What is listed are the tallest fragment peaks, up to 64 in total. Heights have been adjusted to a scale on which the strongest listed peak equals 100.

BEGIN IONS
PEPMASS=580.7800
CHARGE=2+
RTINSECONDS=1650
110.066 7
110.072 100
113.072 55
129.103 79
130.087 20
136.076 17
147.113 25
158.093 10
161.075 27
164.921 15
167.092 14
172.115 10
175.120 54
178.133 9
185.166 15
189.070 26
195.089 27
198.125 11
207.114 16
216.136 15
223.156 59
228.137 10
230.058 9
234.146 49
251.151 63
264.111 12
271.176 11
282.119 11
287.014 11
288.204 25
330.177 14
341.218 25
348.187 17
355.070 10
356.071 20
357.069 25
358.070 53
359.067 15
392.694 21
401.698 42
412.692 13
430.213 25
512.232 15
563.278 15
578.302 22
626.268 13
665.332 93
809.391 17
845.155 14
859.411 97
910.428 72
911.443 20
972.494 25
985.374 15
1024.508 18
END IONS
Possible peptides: {"GMIGHSMVNSK": "99%"}
PTMs: none | Elemental formula: C47H81N15O15S2 | Theoretical neutral mass: 1159.5478 Da | Error: -2.0 ppm | Explained intensity: 50% | Cleavages seen: 8 of 10 | Species: Homo sapiens | Neutral mass: 1159.545 Da
Peak identities:
147.113,y1+
234.146,y2+
348.187,y3+
578.302,y5+
665.332,y6+
401.698,y7++
859.411,y8+
430.213,y8++
972.494,y9+
189.070,b2+
129.103,y1-H2O+
130.087,y1-NH3+
216.136,y2-H2O+
330.177,y3-H2O+
392.694,y7-H2O++
161.075,a2+
167.092,internal-GH-CO
195.089,internal-GH
264.111,internal-GHS-H2O
282.119,internal-GHS
110.072,imm(H)

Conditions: Sample source (organism): Homo sapiens. Proteins were cut into peptides with trypsin. Precursors were fragmented using HCD.